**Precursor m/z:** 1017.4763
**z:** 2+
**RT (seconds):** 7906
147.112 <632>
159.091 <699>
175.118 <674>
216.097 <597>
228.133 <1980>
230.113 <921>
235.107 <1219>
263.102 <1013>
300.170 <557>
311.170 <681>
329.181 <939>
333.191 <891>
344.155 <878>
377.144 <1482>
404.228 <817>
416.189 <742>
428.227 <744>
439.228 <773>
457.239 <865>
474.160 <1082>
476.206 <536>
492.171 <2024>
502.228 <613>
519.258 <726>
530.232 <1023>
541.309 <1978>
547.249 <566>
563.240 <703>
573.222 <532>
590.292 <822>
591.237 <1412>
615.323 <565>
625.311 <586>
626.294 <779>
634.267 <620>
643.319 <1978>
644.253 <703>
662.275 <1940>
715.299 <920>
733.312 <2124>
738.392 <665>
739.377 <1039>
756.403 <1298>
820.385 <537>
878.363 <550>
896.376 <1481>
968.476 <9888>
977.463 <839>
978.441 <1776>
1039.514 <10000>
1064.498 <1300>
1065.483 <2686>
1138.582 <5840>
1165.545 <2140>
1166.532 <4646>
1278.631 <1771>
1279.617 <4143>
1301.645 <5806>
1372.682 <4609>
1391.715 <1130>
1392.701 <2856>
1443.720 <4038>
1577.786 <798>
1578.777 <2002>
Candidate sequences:
1. DFGGDVAAYVAPTNDLN(-17.03)GVR (moderate, 70%)
Observed mass: 2032.938 Da
Fragment ions: 175.118 -> y1 | 216.097 -> internal TN | 235.107 -> a2 | 263.102 -> b2 | 377.144 -> b4 | 428.227 -> y4 | 474.160 -> b5-H2O | 492.171 -> b5 | 541.309 -> y5 | 591.237 -> b6 | 662.275 -> b7 | 715.299 -> b8-H2O | 733.312 -> b8 | 878.363 -> b9-H2O | 896.376 -> b9 | 968.476 -> y9 | 1039.514 -> y10 | 1138.582 -> y11 | 1301.645 -> y12 | 1372.682 -> y13 | 1443.720 -> y14

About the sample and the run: Organisms in this study: Homo sapiens and Mus musculus. Proteolytic enzyme: trypsin. The instrument used was Q Exactive.